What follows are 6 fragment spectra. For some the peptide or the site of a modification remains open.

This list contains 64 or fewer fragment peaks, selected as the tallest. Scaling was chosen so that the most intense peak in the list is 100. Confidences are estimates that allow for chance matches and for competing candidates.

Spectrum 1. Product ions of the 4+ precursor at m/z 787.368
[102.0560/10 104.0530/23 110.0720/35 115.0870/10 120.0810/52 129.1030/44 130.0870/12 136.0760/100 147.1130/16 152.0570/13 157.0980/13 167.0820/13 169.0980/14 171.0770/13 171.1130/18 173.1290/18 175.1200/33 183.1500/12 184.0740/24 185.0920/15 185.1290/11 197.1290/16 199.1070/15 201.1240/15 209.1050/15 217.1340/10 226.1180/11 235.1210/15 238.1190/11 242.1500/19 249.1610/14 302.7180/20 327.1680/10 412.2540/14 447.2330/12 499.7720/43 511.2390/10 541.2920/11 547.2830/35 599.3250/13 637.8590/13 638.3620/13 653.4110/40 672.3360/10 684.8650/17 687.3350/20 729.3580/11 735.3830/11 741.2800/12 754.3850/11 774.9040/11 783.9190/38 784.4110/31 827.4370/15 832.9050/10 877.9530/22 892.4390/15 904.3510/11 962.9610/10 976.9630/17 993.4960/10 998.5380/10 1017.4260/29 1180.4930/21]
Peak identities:
ion	m/z
y1	175.12
y5	547.28
y9	998.54
y9^2	499.77
y15^2	832.91
b6	741.28
b7	904.35
b8	1017.43
b9	1180.49
y10-H3PO4^2	541.29
y13-H3PO4^2	684.87
y14-H3PO4^2	735.38
y15-H3PO4^2	783.92
y16-H3PO4^2	827.44
y17-H3PO4^2	877.95
Imm-M	104.05
Imm-H	110.07
Imm-Y	136.08
Possible peptides:
#1 MNGDHWYLYITSPTSSLT[Phospho]PPRTPTSSR isolated at M+1, probability 0.90
Protein: adenosylmethionine decarboxylase (spe-2, Q1K889) | Position in protein: 201-227 | Stretches of unproven order: M1-W6, I10-S12, P13-T18, P19-T22, P23-S26

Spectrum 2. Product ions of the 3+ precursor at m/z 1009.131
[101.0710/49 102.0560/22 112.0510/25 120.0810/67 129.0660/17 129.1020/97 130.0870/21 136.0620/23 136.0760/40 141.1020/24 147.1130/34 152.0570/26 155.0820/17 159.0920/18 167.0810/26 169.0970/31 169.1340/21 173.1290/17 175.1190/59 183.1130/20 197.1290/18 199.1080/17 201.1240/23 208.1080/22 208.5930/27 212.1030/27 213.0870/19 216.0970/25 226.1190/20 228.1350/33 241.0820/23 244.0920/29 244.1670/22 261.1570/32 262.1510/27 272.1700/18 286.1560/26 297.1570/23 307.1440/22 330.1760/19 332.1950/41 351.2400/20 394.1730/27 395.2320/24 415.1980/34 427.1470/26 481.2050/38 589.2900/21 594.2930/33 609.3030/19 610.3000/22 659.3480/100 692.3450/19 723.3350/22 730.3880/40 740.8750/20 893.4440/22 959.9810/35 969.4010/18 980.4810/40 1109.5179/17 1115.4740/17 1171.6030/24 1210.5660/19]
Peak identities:
ion	m/z
y1	175.12
y7	659.35
y7^2	330.18
y8	730.39
y9	893.44
y10	980.48
y11	1109.52
y12	1210.57
a3	244.17
internal APG	226.12
internal APGA	297.16
Imm-E	102.06
Imm-Y	136.08
Possible peptides:
#1 LGTDT[Phospho]PPVRPVSAYS[Phospho]LTESYAPGAGTTR isolated at M+1, probability 0.35
#2 LGTDT[Phospho]PPVRPVS[Phospho]AYSLTESYAPGAGTTR isolated at M+1, probability 0.25
#3 LGT[Phospho]DTPPVRPVSAYS[Phospho]LTESYAPGAGTTR isolated at M+1, probability 0.05
#4 LGT[Phospho]DT[Phospho]PPVRPVSAYSLTESYAPGAGTTR isolated at M+1, probability 0.05

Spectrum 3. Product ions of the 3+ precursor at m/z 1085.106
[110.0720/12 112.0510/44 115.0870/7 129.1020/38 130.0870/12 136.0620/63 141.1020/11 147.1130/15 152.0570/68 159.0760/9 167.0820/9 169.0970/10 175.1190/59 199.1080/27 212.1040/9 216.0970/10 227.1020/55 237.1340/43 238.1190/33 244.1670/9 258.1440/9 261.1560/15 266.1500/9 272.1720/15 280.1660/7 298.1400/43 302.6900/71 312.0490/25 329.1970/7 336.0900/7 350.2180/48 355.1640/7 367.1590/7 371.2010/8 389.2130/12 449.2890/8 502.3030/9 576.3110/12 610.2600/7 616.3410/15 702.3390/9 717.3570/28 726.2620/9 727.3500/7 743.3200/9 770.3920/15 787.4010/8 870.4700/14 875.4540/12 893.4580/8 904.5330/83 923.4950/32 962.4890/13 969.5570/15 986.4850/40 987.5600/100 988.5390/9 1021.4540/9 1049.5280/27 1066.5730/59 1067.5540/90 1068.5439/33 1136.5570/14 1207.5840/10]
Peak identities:
ion	m/z
y1	147.11
y2	261.16
y3	389.21
y4	502.30
y5^2	280.17
y6	616.34
y9	875.45
y10	962.49
y11	1049.53
y12	1136.56
y13	1207.58
y15^2	717.36
b2	237.13
b3	350.22
b4	449.29
y1-H2O	129.10
y1-NH3	130.09
y3-H2O	371.20
Imm-H	110.07
Possible peptides:
#1 VHLVGDS[Phospho]NSNS[Phospho]GSAS[Phospho]PAPEASSSSATGGIQNK, probability 0.15
#2 VHLVGDS[Phospho]NS[Phospho]NSGSAS[Phospho]PAPEASSSSATGGIQNK, probability 0.15
#3 VHLVGDSNS[Phospho]NSGS[Phospho]AS[Phospho]PAPEASSSSATGGIQNK, probability 0.15
#4 VHLVGDS[Phospho]NSNSGS[Phospho]AS[Phospho]PAPEASSSSATGGIQNK, probability 0.15

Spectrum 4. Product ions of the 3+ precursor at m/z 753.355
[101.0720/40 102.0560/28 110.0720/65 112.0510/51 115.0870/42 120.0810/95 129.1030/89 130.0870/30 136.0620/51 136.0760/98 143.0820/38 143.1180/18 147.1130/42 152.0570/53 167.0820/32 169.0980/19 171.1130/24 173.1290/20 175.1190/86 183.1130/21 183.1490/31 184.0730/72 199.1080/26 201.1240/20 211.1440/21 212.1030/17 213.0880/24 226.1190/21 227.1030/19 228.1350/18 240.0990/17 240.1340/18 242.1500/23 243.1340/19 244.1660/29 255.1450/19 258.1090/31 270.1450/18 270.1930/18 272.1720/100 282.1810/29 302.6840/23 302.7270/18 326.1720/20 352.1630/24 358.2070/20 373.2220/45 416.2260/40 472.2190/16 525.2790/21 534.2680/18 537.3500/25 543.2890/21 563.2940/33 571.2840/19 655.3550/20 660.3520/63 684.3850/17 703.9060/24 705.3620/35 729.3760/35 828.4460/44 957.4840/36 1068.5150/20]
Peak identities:
ion	m/z
y1	175.12
y2	272.17
y4	416.23
y5	563.29
y6	660.35
b2	143.08
y2-NH3	255.15
y7-H3PO4	729.38
y9-H3PO4	957.48
a2	115.09
Imm-Q	101.07
Imm-E	102.06
Imm-F	120.08
Possible peptides:
#1 AAGGSTSVLETVQEVS[Phospho]PFGSPR isolated at M+2, probability 0.85
Protein: Phospholipid metabolism enzyme regulator (NCU08961, V5IMV5) | Position in protein: 298-319 | Stretches of unproven order: G3-S16, G19-S20

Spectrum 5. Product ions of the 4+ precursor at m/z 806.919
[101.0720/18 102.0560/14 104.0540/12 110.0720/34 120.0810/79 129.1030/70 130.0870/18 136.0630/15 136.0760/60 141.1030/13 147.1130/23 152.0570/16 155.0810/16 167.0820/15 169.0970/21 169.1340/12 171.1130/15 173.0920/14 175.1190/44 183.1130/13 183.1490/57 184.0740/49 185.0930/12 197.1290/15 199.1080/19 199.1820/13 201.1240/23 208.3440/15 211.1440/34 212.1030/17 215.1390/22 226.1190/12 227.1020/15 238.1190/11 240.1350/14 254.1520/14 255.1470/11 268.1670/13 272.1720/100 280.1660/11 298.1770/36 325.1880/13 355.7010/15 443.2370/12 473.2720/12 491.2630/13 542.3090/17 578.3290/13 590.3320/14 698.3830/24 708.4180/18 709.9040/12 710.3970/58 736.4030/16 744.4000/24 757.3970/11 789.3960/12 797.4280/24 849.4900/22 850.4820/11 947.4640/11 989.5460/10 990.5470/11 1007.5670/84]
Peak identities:
ion	m/z
y1	175.12
y2	272.17
y4	443.24
y5	542.31
y7	710.40
y7^2	355.70
y8	797.43
y10	1007.57
b2	171.11
b9	947.46
y2-NH3	255.15
y10-H2O	989.55
y10-NH3	990.55
b3-H3PO4	254.15
b6-H3PO4	578.33
b8-H3PO4	736.40
b9-H3PO4	849.49
internal PGI	268.17
internal PLS-H2O	280.17
internal PLS	298.18
internal PNI	325.19
Possible peptides:
#1 VAT[Phospho]PNISALPLS[Phospho]PGSPGIVTAIPLSPAVGNPR isolated at M+1, probability 0.40
#2 VAT[Phospho]PNISALPLSPGS[Phospho]PGIVTAIPLSPAVGNPR isolated at M+1, probability 0.35
#3 VAT[Phospho]PNISALPLSPGSPGIVT[Phospho]AIPLSPAVGNPR isolated at M+1, probability 0.05
Protein: Uncharacterized protein (NCU07192, Q1K5V2) | Position in protein: 65-96

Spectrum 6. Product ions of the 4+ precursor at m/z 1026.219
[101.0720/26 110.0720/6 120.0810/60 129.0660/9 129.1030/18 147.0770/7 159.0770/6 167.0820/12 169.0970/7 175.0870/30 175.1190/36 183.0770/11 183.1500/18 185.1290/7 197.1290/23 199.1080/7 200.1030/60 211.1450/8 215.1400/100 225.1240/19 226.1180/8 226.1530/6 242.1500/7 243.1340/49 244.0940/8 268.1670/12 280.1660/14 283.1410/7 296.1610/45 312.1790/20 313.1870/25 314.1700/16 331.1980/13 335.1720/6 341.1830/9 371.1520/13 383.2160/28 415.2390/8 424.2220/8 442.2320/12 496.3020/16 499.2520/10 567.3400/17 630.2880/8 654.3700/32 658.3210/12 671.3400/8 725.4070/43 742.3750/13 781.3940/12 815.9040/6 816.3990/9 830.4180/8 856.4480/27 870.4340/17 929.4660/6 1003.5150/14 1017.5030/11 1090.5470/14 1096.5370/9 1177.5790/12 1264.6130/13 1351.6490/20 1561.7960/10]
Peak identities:
ion	m/z
y1	175.12
y2	312.18
y3	383.22
y4	496.30
y5	567.34
y6	654.37
y7	725.41
y8	856.45
y9	1003.52
y10	1090.55
y11	1177.58
y12	1264.61
y13	1351.65
y15	1561.80
y15^2	781.39
b2	243.13
b3	314.17
b4	442.23
y16-H3PO4^2	815.90
b2-H2O	225.12
b3-H2O	296.16
b4-H2O	424.22
a2	215.14
internal TG	159.08
internal PI-CO	183.15
internal IA	185.13
internal PT	199.11
internal AQ	200.10
internal PI	211.15
internal QP	226.12
internal IAQ	313.19
internal PTGDK	499.25
Imm-Q	101.07
Imm-H	110.07
Imm-F	120.08
y16-H3PO4^2 M+1	816.40
Possible peptides:
#1 EIAQPTGDKTAAQFSVS[Phospho]PSTFQS[Phospho]PISSSSFMASALAHR isolated at M+2, probability 0.25
#2 EIAQPTGDKT[Phospho]AAQFSVSPSTFQS[Phospho]PISSSSFMASALAHR isolated at M+2, probability 0.20
#3 EIAQPT[Phospho]GDKTAAQFSVSPSTFQS[Phospho]PISSSSFMASALAHR isolated at M+2, probability 0.15
#4 EIAQPTGDKTAAQFS[Phospho]VSPSTFQS[Phospho]PISSSSFMASALAHR isolated at M+2, probability 0.10

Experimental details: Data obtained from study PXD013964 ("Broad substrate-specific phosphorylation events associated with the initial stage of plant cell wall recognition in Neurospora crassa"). Organism of origin: Neurospora crassa. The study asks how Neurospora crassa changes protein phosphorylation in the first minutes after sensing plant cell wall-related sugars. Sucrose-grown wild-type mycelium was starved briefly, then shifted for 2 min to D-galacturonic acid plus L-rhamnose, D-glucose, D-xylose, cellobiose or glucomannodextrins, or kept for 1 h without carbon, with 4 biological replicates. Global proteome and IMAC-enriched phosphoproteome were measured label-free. Cleavage enzyme: trypsin. Instrument = Q Exactive.